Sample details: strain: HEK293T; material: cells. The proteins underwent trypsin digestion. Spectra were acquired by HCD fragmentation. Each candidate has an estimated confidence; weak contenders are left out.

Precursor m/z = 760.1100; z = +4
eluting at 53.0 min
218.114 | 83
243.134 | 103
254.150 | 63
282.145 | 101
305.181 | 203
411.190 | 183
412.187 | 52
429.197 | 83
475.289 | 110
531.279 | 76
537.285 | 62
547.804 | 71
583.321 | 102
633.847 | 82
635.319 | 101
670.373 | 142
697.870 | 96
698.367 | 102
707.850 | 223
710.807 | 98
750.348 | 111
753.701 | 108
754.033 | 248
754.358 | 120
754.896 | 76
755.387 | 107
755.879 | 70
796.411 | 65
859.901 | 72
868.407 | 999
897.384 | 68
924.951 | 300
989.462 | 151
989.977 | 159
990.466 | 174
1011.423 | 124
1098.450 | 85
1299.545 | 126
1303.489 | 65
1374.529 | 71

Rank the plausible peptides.
LKQYHPVVEATQNTESNSNM[Oxidation]DC[Carbamidomethyl]GLTGK (confidence 99%)

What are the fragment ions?
ion	m/z
y3 +TGK	305.181
y5 +GL	475.289
y6 +C[Carbamidomethyl]	635.319
y7 +D	750.348
y8 +M[Oxidation]	897.384
y9 +N	1011.423
y10 +S	1098.450
y12 +SN	1299.545
b5	670.373
b9++	547.804
b10++ +A	583.321
b11++ +T	633.847
b12++ +Q	697.870
b13++ +N	754.896
b14+++ +T	537.285
b14-H2O++	796.411
b12++ 13C	698.367